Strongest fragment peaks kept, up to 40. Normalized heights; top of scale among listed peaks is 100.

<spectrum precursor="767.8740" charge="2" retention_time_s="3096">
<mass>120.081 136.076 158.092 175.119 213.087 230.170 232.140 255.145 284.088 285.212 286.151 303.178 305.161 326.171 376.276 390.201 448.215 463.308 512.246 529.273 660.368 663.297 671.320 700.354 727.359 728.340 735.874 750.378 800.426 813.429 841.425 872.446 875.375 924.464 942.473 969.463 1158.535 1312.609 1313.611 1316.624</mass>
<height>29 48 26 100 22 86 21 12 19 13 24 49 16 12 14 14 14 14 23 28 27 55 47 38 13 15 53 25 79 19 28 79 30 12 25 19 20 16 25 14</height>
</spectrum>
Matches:
1. [TMT6plex]-C[Carbamidomethyl]TGDPDLVSEGR [almost certain]
Elemental formula: C59[13C]4H104N17[15N]O24S
Precursor mass error: +2.5 ppm
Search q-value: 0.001
From protein: Phospholipid phosphatase 4 (Plpp4, Q0VBU9)
Location: 128-139
Protein's organism: Mus musculus
Ions assigned:
y1-17 158.092
y1 175.119
tag ion 230.170
y2 232.140
int PDL 326.171
b1 390.201
y4 448.215
y5-18 529.273
y6 660.368
b4 663.297
y8 872.446
b6 875.375
y9-18 969.463

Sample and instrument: Material from Mus musculus was analysed. Sample conditions: material: spinal cord, Triton X-100 insoluble fraction; extract: 0.5% Triton X-100 insoluble fraction. Enzyme used for proteolysis: trypsin. Spectra were acquired on Orbitrap Fusion Lumos.